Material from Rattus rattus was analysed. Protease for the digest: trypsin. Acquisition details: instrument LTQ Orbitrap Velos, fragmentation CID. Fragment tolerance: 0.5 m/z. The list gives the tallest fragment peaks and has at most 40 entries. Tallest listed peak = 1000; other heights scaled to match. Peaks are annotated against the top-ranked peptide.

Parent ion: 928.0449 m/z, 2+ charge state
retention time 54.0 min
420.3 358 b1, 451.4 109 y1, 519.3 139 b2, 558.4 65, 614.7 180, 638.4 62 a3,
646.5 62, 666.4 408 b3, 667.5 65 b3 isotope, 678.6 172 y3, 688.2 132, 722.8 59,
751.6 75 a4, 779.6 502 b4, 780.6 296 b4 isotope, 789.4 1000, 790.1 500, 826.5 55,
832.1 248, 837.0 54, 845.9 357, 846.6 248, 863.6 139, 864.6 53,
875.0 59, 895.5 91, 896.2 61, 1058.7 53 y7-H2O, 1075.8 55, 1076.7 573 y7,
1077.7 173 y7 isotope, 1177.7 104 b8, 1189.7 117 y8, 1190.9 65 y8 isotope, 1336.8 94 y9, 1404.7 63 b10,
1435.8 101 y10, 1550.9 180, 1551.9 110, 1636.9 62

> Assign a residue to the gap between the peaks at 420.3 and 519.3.
The distance between the peaks is 99.0, which fits the residue mass of valine (V), 99.1.

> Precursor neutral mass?
Computed: 1854.075 Da. Method: (m/z − 1.00728) × 2.

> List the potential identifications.
[+304.2054]-DVFLPSVDNLK[+304.2054]
Estimated confidence: secure

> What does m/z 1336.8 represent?
m/z 1336.8: y9, the last 9 residues (FLPSVDNLK), charge 1+.

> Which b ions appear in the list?
b1, b2, b3, b4, b8 and b10.

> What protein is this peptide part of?
Lectin, mannose-binding 2-like (Lman2l, A0A8I6G604, Rattus norvegicus), residues 328 to 338.

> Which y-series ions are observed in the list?
y1, y3, y7, y8, y9 and y10.